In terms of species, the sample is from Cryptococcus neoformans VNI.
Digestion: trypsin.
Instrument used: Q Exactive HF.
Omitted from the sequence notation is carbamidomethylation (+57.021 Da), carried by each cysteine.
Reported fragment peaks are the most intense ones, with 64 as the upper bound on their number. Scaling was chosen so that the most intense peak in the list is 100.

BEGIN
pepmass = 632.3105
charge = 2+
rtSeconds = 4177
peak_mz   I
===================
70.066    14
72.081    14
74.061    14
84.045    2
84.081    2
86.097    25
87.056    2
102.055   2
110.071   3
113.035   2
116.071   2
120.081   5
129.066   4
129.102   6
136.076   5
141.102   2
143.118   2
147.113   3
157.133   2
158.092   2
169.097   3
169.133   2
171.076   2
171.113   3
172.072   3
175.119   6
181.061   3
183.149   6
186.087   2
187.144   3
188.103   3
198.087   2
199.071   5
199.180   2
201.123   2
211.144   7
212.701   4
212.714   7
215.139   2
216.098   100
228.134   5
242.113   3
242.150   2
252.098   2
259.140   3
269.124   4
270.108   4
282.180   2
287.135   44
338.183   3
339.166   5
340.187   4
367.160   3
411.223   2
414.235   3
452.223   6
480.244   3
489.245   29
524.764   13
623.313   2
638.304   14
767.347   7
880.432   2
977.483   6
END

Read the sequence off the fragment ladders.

For the precursor at m/z 632.3105 in charge state 2+, the neutral mass is 1262.606 Da.

y series, reading in from the C-terminus, initial value water plus a proton (19.018):
y1 175.119: +156.101 = R
y2 338.183: +163.064 = Y
y3 452.223: +114.040 = N
y4 638.304: +186.081 = W
y5 767.347: +129.043 = E
y6 880.432: +113.085 = L/I
y7 977.483: +97.051 = P
Last y ion to whole peptide (MH+): 286.13 = a gap (residues unknown)

In the b series, reading runs from the N-terminus and begins at a proton (1.007):
b2 216.098: +215.091 = perhaps N + T, or Q + S (order unknown)
b3 287.135: +71.037 = A

From these steps alone: [215.091 Da]APLEWNYR. Read L as L or I.

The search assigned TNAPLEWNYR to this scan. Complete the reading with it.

215.091 = TN (calculated 215.091)
The whole peptide comes to 1262.604 Da, against 1262.606 measured.

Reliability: confident
Ion assignments:
70.07: imm(P)
74.06: a1
84.05: imm(E-H2O)
86.10: imm(L/I)
87.06: imm(N)
102.06: imm(E)
136.08: imm(Y)
141.10: int(AP-CO)
158.09: y1-NH3
169.10: int(AP)
175.12: y1
183.15: int(PL-CO)
186.09: int(NA)
188.10: a2
198.09: b2-H2O
199.07: b2-NH3
211.14: int(PL)
216.10: b2
259.14: a3
269.12: b3-H2O
270.11: b3-NH3
282.18: int(APL)
287.14: b3
338.18: y2
340.19: int(PLE)
367.16: b4-NH3
411.22: int(APLE)
452.22: y3
480.24: b5-NH3
489.25: y7²⁺
524.76: y8²⁺
638.30: y4
767.35: y5
880.43: y6
977.48: y7